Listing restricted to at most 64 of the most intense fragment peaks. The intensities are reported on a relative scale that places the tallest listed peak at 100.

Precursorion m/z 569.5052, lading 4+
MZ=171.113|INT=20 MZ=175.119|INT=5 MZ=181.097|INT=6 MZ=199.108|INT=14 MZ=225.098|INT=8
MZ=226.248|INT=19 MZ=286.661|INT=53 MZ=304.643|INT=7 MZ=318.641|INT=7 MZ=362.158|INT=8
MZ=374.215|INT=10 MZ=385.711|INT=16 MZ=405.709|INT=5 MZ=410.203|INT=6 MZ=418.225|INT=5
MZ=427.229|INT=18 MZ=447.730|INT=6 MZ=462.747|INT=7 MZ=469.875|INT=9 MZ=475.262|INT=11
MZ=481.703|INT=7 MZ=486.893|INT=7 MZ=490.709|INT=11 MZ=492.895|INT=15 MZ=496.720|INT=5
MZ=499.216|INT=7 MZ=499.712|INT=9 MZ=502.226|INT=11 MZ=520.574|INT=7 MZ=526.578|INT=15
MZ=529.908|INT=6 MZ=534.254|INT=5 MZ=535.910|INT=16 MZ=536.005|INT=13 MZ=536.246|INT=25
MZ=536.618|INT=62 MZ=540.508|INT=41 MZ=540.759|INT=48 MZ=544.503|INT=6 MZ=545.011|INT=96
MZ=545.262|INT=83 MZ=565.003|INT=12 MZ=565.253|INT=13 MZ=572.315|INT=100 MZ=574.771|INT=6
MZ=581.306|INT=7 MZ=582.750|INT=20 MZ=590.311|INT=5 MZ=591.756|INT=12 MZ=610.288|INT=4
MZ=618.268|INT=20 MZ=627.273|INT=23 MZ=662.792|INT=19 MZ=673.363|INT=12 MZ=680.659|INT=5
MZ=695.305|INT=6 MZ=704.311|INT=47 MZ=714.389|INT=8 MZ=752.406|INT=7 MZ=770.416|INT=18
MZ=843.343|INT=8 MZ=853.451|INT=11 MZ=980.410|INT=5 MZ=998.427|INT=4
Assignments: 175.119 y1 +R | 374.215 y4 +AGA | 475.262 y5 +T | 572.315 y6 +P | 286.661 y6^2+ | 673.363 y7 +T | 770.416 y8 +P | 385.711 y8^2+ | 225.098 b2 +HS | 362.158 b3 +H | 499.216 b4 +H | 318.641 b5^2+ +H | 998.427 b9 | 499.712 b9^2+ | 591.756 b11^2+ +PS | 627.273 b12^2+ +A | 662.792 b13^2+ +A | 752.406 y8-18 | 853.451 y9-98 | 427.229 y9-98^2+ | 462.747 y10-98^2+ | 590.311 y13-98^2+ | 618.268 b5-18 | 980.410 b9-18 | 490.709 b9-18^2+ | 582.750 b11-18^2+ | 704.311 b14-98^2+ | 843.343 b16-18^2+ | 545.011 p-98^4+ | 565.003 p-18^4+ | 565.253 p-17^4+ | 171.113 int TP-28 | 181.097 int TP-18 | 199.108 int TP | 545.262 p-98^4+ 13C
Matches:
  HSHHHSSSTPSAAT[Phospho]PTPTAGAR, probability 99%
Modifications: phosphorylation on T14 | Molecular formula: C90H140N33O35P | Precursor error: -0.5 ppm | Explained intensity: 66% | Bonds covered: 14 of 21 | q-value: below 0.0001 | Measured neutral mass: 2273.992 Da | Residues whose order the peaks leave open: H1-S2, S6-T9, P10-S11, A19-A21

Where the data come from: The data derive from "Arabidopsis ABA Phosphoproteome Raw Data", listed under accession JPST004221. Derived from Arabidopsis thaliana. Conditions of this sample: strain: Col-0; genotype: wild type; material: root; treatment: abscisic acid (ABA); dose: 50 µM; time: 0 min; extract: phosphopeptide enrichment (HAMMOC). Enzyme: trypsin. Instrument: Q Exactive, HCD.